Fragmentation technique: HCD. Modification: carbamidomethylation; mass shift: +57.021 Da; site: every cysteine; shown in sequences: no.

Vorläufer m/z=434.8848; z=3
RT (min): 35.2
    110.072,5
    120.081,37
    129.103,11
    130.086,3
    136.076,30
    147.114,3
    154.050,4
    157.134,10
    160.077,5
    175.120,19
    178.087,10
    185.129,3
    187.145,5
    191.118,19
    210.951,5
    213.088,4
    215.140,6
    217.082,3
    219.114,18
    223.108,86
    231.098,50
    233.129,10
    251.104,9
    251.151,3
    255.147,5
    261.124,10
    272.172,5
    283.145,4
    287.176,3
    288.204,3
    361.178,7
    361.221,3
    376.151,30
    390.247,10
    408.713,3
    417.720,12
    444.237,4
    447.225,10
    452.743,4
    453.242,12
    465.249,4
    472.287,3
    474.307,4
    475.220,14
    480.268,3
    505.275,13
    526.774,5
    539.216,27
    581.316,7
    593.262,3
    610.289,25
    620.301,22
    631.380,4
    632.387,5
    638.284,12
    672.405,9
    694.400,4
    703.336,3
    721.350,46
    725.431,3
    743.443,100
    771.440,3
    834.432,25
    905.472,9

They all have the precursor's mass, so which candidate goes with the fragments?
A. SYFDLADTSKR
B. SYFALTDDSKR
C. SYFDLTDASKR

Option B, SYFALTDDSKR.

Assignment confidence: very high, 99%
Peak assignments: 120.08: imm. F; 136.08: imm. Y; 157.13: int(AL-28); 175.12: y1; 185.13: int(AL); 187.15: int(LT-28); 191.12: int(FA-28); 215.14: int(LT); 217.08: int(TD); 219.11: int(FA); 223.11: a2; 251.10: b2; 361.18: y6(2+); 390.25: y3; 408.71: y7-18(2+); 417.72: y7(2+); 444.24: y8-18(2+); 453.24: y8(2+); 505.28: y4; 526.77: y9(2+); 620.30: y5; 703.34: y6-18; 721.35: y6; 834.43: y7; 905.47: y8